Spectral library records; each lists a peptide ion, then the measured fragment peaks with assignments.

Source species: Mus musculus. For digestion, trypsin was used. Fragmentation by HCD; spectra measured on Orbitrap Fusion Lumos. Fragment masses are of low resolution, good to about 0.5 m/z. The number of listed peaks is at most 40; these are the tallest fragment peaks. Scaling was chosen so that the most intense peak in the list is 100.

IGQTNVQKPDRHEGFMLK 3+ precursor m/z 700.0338
129.09;16(y_1-H2O) 130.14;10 147.10;26(y_1) 171.07;10(b_2)
186.19;6 274.27;14 299.10;15(b_3) 301.21;6
329.24;14 331.32;7 509.37;10(y_8 2+) 511.14;7
542.94;15 586.66;6 595.41;9(y_5) 615.43;36(y_10 2+)
637.81;34 643.24;31(y_16 3+) 662.59;87(y_17 3+) 694.41;100(precursor-H2O 3+)
743.57;23(y_12 2+ or b_13-H2O 2+) 744.56;7 785.35;7 793.10;24(y_13 2+)
794.03;9 825.58;9 827.51;8 850.08;43(y_14 2+)
850.87;17 875.54;8 891.50;15(y_15-H2O 2+) 900.64;87(y_15 2+)
901.52;22 920.16;23(b_16 2+) 964.64;22(y_16 2+) 993.16;83(y_17 2+)
994.01;28 1068.69;6 1069.56;7 1070.50;9
Confidence: firm